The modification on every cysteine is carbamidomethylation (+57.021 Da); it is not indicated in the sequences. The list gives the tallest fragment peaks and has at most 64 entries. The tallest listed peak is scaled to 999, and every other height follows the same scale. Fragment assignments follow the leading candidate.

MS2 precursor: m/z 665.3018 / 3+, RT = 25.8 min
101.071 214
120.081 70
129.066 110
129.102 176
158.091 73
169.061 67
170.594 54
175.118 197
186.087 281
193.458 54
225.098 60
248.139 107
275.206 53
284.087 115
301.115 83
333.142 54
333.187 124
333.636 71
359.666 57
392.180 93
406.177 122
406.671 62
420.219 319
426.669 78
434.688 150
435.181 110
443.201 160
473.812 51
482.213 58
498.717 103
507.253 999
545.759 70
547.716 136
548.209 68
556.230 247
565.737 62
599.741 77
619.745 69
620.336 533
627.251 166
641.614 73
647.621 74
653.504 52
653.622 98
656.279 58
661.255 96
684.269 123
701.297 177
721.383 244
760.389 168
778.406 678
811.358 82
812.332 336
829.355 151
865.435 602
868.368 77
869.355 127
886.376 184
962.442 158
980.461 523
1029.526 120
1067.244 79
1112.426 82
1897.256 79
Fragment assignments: 175.118 is y1 +R; 333.187 is y3 +GT; 420.219 is y4 +S; 507.253 is y5 +S; 620.336 is y6 +L; 721.383 is y7 +T; 778.406 is y8 +G; 865.435 is y9 +S; 980.461 is y10 +D; 701.297 is b7; 829.355 is b8 +Q; 886.376 is b9 +G; 158.091 is y1-NH3; 760.389 is y8-H2O; 962.442 is y10-H2O; 545.759 is y11-H2O²⁺; 482.213 is b4-H2O; 627.251 is b6-NH3; 684.269 is b7-NH3; 812.332 is b8-NH3; 406.177 is b8-H2O²⁺; 406.671 is b8-NH3²⁺; 868.368 is b9-H2O; 869.355 is b9-NH3; 434.688 is b9-H2O²⁺; 435.181 is b9-NH3²⁺; 498.717 is b10-H2O²⁺; 1112.426 is b11-NH3; 556.230 is b11-H2O²⁺; 599.741 is b12-H2O²⁺; 101.071 is a1; 248.139 is a2; 186.087 is GQ internal; 225.098 is SH internal; 301.115 is GQD internal; 333.142 is SSGT internal; 120.081 is F immonium
Putative peptide: QFSHGSGQGQDSGTLSSGTR, secure
Mods: none
Chemical formula: C79H124N28O33
Calculated mass: 1992.8886 Da
Bond coverage: 12 of 19
Order not shown by the fragments: Q1-G7, G18-T19

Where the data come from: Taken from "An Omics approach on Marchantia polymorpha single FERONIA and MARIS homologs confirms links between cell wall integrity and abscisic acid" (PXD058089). The specimen is from Marchantia polymorpha. Sample details: run type: fraction series; material: thallus with rhizoids; pooled conditions: Tak-1, Tak-2, Mpfer-1, Mpmri-1; extract: strong cation exchange fractionation; fraction: SCX fraction 8. Proteins were subjected to digestion with trypsin. These are HCD spectra acquired on Q Exactive Plus.